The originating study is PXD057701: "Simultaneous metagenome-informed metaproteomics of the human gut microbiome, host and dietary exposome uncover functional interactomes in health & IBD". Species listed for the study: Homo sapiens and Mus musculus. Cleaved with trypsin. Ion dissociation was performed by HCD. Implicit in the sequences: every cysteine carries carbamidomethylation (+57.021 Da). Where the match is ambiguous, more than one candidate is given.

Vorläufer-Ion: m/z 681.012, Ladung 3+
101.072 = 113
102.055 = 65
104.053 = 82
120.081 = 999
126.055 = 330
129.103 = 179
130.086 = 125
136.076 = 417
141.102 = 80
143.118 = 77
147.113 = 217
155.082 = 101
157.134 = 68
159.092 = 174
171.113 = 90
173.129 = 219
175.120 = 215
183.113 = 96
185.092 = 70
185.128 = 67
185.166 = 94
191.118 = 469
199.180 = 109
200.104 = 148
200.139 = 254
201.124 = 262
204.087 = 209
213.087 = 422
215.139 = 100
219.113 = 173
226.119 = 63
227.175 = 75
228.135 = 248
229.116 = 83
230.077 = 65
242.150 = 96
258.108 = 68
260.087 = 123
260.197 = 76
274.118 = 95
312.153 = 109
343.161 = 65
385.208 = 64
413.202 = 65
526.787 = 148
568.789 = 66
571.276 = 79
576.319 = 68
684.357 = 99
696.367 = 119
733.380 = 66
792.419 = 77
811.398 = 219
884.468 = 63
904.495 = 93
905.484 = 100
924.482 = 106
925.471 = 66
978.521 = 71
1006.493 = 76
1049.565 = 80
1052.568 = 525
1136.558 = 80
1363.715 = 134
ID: IQAQYPGFPDLN[Deamidated]SAVTYR (prob. 0.50)
Measured neutral mass: 2040.014 Da
Fragment ions: {"120.081": "immonium F", "136.076": "immonium Y", "811.398": "y7", "175.120": "y1", "696.367": "y6", "101.072": "immonium Q", "924.482": "y8", "242.150": "b2", "1136.558": "y10", "568.789": "y10(2+)"}